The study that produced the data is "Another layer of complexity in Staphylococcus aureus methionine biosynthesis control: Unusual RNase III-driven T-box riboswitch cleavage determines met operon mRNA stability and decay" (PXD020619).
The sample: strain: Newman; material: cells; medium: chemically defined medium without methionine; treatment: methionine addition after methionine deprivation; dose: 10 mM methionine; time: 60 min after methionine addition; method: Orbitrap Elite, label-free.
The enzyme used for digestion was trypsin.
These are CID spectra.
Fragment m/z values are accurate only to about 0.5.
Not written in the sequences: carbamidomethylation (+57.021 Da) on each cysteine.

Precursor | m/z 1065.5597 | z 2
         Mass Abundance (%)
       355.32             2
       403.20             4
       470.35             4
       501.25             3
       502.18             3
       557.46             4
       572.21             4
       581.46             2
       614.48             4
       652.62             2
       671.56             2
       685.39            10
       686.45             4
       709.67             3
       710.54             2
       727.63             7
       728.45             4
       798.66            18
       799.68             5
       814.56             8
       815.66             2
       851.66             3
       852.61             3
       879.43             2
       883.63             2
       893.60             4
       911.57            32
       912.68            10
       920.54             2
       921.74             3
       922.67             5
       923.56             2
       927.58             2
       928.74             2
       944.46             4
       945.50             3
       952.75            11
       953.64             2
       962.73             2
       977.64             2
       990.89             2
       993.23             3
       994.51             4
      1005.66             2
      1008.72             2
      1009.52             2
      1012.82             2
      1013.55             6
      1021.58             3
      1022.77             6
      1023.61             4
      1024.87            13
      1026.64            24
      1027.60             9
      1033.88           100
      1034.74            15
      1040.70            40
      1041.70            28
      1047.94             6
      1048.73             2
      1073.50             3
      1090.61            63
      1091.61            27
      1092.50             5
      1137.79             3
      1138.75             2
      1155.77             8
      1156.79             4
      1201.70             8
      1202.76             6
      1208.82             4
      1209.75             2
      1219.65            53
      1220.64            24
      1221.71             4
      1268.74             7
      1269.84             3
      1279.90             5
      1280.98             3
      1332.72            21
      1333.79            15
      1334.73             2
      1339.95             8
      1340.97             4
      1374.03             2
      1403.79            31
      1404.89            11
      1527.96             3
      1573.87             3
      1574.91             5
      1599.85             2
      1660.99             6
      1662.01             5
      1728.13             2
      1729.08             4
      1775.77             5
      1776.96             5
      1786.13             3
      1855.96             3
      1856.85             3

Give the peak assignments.
y4+ = 403.20, y11+ = 1090.61, y12+ +E = 1219.65, y13+ +I = 1332.72, y14+ +A = 1403.79, y16+ +GL = 1573.87, y17+ +S = 1660.99, y19++ +KD = 952.75, b3+ +ILK = 355.32, b4+ +D = 470.35, b5+ +S = 557.46, b6+ +G = 614.48, b7+ +L = 727.63, b8+ +A = 798.66, b9+ +I = 911.57, b10+ +E = 1040.70, b11+ +P = 1137.79, b12+ +A = 1208.82, b13+ +A = 1279.90, b15+ +TM(ox) = 1527.96, b19+ = 1855.96, y12-H2O+ = 1201.70, b9-H2O+ = 893.60, b10-H2O+ = 1022.77, a9+ = 883.63, b7+ isotope = 728.45, b8+ isotope = 799.68, b9+ isotope = 912.68, b10+ isotope = 1041.70, y11+ isotope = 1091.61, b11+ isotope = 1138.75, y12-H2O+ isotope = 1202.76, b12+ isotope = 1209.75, y12+ isotope = 1220.64, b13+ isotope = 1280.98, y13+ isotope = 1333.79, y14+ isotope = 1404.89, y17+ isotope = 1662.01, b19+ isotope = 1856.85

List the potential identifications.
#1 ILKDSGLAIEPAATM(ox)AEGAQK (prob. 99%)

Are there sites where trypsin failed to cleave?
After K3; 1 in total.

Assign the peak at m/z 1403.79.
For m/z 1403.79, the assignment is y14+: the last 14 residues (AIEPAATMAEGAQK), charge 1+.

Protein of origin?
Succinate--CoA ligase [ADP-forming] subunit beta (sucC, A6QGE5), residues 360 to 380.

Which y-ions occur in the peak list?
y4, y11, y12, y13, y14, y16, y17 and y19.